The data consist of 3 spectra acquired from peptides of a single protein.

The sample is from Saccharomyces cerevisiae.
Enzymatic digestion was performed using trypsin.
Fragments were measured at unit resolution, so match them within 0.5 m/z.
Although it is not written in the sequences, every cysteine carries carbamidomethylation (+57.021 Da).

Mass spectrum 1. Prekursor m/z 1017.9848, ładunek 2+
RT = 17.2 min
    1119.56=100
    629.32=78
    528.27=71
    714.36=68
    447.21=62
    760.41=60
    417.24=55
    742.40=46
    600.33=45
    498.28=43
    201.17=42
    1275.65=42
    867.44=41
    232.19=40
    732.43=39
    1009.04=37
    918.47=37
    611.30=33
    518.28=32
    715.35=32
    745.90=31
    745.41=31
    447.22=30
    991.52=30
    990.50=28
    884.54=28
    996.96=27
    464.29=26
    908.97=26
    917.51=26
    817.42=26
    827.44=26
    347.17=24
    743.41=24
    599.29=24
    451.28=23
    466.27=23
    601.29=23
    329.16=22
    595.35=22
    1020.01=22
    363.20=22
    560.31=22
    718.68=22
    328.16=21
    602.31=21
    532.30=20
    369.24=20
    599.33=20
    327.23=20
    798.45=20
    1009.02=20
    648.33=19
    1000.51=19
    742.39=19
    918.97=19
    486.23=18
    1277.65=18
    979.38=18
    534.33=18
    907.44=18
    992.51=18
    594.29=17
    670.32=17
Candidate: SITDETLGVEYLDTEHGR
Chance of being right: 99%
Other contenders: -
Fragment assignments:
201.17 b2
232.19 y2
369.24 y3
417.24 b4
498.28 y4
518.28 a5
528.27 b5-H2O
560.31 y9++
599.29 y5
629.32 b6-H2O
714.36 y6
715.35 y6 iso1
732.43 a7
742.40 b7-H2O
743.41 b7-H2O iso1
745.41 y13++
760.41 b7
817.42 b8
827.44 y7
867.44 y15++
990.50 y8
1009.04 prec-H2O++
1119.56 y9
1275.65 y11

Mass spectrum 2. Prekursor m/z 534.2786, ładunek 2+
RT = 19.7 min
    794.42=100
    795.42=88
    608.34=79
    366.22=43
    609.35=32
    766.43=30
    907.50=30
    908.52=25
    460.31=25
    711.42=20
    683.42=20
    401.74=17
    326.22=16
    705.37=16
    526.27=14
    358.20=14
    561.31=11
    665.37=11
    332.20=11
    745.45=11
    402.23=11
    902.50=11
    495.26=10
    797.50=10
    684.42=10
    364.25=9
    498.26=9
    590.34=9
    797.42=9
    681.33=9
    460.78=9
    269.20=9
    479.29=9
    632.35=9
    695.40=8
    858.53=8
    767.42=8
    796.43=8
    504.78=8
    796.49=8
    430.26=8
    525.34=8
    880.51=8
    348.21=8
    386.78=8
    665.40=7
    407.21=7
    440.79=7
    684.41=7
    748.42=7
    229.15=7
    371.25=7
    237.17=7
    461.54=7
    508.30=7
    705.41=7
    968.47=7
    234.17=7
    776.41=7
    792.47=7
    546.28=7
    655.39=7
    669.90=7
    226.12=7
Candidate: LHDLEWIAA
Chance of being right: 98%
Other contenders: -
Fragment assignments:
234.17 b2-NH3
348.21 b3-H2O
366.22 b3
460.31 y4
479.29 b4
525.34 prec-H2O++
590.34 b5-H2O
608.34 b5
609.35 b5 iso1
766.43 a6
776.41 b6-H2O
794.42 b6
907.50 b7

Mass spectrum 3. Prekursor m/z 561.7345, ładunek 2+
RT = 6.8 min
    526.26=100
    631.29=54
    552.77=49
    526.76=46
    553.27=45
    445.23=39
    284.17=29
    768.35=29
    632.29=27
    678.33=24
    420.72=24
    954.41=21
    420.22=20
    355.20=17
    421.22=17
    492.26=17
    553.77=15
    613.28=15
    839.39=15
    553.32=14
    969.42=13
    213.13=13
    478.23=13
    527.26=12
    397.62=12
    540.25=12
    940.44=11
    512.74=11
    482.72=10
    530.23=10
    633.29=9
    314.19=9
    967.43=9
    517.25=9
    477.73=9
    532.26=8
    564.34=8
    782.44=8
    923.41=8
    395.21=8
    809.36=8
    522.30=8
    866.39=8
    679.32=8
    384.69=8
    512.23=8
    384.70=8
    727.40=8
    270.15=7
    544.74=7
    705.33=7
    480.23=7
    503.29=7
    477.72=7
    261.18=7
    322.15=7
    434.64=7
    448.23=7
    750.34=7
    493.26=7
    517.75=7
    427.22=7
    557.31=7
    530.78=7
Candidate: APDAHADMGTH
Chance of being right: 99%
Other contenders: -
Fragment assignments:
284.17 b3
314.19 y3
355.20 b4
384.69 y7++
420.22 y8++
427.22 y4-H2O
445.23 y4
477.73 y9++
492.26 b5
493.26 b5 iso1
526.26 y10++
552.77 prec-H2O++
613.28 y6-H2O
631.29 y6
632.29 y6 iso1
678.33 b7
679.32 b7 iso1
750.34 y7-H2O
768.35 y7
809.36 b8
839.39 y8
866.39 b9
954.41 y9
967.43 b10

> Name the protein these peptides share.
Alpha-mannosidase (AMS1, P22855).

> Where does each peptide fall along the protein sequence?
LHDLEWIAA (588-596), SITDETLGVEYLDTEHGR (727-744), APDAHADMGTH (924-934).

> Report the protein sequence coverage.
4%, that is 38 of 1083 residues.